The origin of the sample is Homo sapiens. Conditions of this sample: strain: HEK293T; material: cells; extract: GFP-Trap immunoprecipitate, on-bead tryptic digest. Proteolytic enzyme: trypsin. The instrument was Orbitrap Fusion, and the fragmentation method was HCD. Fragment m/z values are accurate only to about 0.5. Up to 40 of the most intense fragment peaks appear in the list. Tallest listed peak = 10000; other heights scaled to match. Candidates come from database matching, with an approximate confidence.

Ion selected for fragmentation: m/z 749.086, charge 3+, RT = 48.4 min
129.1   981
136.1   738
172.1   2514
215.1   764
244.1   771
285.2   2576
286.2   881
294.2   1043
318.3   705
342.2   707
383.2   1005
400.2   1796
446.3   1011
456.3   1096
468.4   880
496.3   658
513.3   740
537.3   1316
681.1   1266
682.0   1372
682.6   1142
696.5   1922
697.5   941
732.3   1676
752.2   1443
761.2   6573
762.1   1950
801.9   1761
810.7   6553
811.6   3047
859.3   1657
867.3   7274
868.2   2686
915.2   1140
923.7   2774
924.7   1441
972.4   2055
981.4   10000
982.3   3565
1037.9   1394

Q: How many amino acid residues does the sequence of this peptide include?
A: Residues: 21.

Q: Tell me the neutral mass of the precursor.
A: Subtract 1.00728 from the m/z and multiply the result by 3: 2244.236 Da.

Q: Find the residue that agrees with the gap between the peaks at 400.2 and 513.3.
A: Subtraction gives 113.1, which matches the residue mass of leucine or isoleucine (L/I) (113.1).

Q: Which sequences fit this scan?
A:
1. NGIDILVGTPGRIKDHIQNGK, 0.99

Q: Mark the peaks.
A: 129.1 (y1-H2O); 172.1 (b2); 285.2 (b3); 318.3 (y3); 383.2 (b4-NH3); 400.2 (b4); 446.3 (y4); 496.3 (b5-NH3); 513.3 (b5); 682.0 (y12++); 696.5 (y6); 697.5 (y6 M+1); 732.3 (y13++); 752.2 (y14-H2O++); 761.2 (y14++); 810.7 (y15++); 867.3 (y16++); 923.7 (y17++); 981.4 (y18++); 1037.9 (y19++)

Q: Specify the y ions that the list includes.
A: y3, y4, y6, y12, y13, y14, y15, y16, y17, y18 and y19.